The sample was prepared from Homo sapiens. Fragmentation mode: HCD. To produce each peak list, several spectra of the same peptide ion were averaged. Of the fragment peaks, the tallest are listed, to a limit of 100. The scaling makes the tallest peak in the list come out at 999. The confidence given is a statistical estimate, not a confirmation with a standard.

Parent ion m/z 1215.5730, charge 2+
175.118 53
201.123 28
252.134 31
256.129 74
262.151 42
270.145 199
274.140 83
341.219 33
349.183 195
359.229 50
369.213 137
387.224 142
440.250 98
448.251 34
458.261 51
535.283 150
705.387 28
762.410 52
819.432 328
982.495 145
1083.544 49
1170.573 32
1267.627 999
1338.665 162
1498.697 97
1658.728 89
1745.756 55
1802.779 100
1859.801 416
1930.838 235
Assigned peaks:
175.118	y1 +R
262.151	y2 +S
349.183	y3 +S
448.251	y4 +V
535.283	y5 +S
705.387	y7 +GL
762.410	y8 +G
819.432	y9 +G
982.495	y10 +Y
1083.544	y11 +T
1170.573	y12 +S
1267.627	y13 +P
1338.665	y14 +A
1498.697	y15 +C(+57.02)
1658.728	y16 +C(+57.02)
1745.756	y17 +S
1802.779	y18 +G
1859.801	y19 +G
1930.838	y20 +A
201.123	b2 +IS
387.224	b4 +SV
270.145	b3-H2O
369.213	b4-H2O
359.229	a4
256.129	int APS
274.140	int SSV
341.219	int VLAG
Possible peptides: {"ISSVLAGGSC(+57.02)C(+57.02)APSTYGGGLSVSSR": 0.99}
Chemical formula: C99H164N30O37S2 | Monoisotopic mass: 2429.1315 Da | Intensity explained: 96% | Bond coverage: 21 of 24 | Order not fixed by the main ion series: I1-S2, S3-V4, G19-L20